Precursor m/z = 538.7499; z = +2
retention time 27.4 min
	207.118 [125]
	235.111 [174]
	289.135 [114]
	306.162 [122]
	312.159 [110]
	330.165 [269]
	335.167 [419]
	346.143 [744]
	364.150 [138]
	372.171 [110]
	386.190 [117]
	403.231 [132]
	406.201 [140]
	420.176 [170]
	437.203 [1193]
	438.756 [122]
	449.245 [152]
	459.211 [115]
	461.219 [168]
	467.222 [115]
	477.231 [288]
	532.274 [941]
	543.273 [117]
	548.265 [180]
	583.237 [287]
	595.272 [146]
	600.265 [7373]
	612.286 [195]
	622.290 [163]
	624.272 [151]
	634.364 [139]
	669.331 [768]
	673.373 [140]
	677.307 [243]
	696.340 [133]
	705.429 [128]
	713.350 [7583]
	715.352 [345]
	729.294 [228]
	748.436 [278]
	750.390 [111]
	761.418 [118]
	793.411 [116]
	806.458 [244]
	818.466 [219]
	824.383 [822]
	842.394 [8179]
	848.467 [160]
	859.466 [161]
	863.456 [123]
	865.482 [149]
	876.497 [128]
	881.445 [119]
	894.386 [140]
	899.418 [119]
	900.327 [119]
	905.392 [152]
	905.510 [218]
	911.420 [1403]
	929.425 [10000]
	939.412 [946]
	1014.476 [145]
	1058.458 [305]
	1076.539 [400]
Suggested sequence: FSELYMMR
Reliability: 0.99
Also possible: none
Modified residues: none | Elemental formula: C48H73N11O13S2 | Mass error: +2.0 ppm | Intensity explained: 80% | Neutral mass: 1075.485 Da | Order not shown by the fragments: M7-R8
Labelled peaks: {"b2": 235.111, "y2-NH3": 289.135, "y2": 306.162, "int. SEL-H2O": 312.159, "int. SEL": 330.165, "b3-H2O": 346.143, "b3": 364.150, "int. ELY": 406.201, "y3-NH3": 420.176, "y3": 437.203, "b4": 477.231, "y4-NH3": 583.237, "y4": 600.265, "b5-H2O": 622.290, "y5": 713.350, "y6-H2O": 824.383, "y6": 842.394, "y7-H2O": 911.420, "y7": 929.425}

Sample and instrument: The analysed material came from Phytophthora nicotianae. The sample: material: zoospore flagella membrane fraction; time: zoospore stage; medium: V8 liquid medium, then 2% water agar for 7 days, zoospores released in water; extract: membrane-enriched (Mem-PER), SDS-PAGE gel band in-gel tryptic digest. enzyme=trypsin. MS used: timsTOF Pro.